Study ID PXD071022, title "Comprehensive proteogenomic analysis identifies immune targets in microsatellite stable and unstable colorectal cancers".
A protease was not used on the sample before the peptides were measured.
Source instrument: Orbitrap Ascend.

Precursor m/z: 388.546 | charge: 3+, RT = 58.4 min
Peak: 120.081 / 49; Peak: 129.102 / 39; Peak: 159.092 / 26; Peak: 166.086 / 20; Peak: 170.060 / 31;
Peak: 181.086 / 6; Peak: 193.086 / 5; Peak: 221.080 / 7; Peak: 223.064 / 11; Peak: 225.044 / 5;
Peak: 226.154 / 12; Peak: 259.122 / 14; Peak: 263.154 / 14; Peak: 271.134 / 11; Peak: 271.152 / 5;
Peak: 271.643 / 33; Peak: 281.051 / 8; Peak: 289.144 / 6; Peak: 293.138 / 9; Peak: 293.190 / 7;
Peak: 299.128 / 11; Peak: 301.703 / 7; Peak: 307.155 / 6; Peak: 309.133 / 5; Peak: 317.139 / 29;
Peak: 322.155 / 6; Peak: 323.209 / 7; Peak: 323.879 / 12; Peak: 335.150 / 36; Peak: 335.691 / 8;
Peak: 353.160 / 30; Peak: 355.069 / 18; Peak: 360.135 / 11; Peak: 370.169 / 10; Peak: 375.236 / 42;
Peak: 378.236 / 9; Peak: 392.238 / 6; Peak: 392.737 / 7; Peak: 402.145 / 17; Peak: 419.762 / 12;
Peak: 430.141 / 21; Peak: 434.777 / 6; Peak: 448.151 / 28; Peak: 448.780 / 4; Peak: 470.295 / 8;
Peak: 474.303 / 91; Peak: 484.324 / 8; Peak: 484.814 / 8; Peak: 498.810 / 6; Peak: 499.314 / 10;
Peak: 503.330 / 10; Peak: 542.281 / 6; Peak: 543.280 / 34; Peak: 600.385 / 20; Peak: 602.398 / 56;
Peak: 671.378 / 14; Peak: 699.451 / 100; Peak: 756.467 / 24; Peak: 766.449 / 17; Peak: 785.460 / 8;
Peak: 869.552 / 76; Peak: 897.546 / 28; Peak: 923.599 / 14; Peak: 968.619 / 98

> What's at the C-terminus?
V = valine.

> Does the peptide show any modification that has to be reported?
None.

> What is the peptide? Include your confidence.
WYDPKVTRV, very high

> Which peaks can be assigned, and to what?
- y_3, 375.236
- y_4, 474.303
- y_5, 602.398
- y_5(2+), 301.703
- y_6, 699.451
- y_5-NH3(2+), 293.190
- a_2, 322.155
- imm W, 159.092

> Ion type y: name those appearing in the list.
y3, y4, y5 and y6.

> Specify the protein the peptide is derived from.
Arginine--tRNA ligase, cytoplasmic (RARS1, P54136), residues 428 to 436.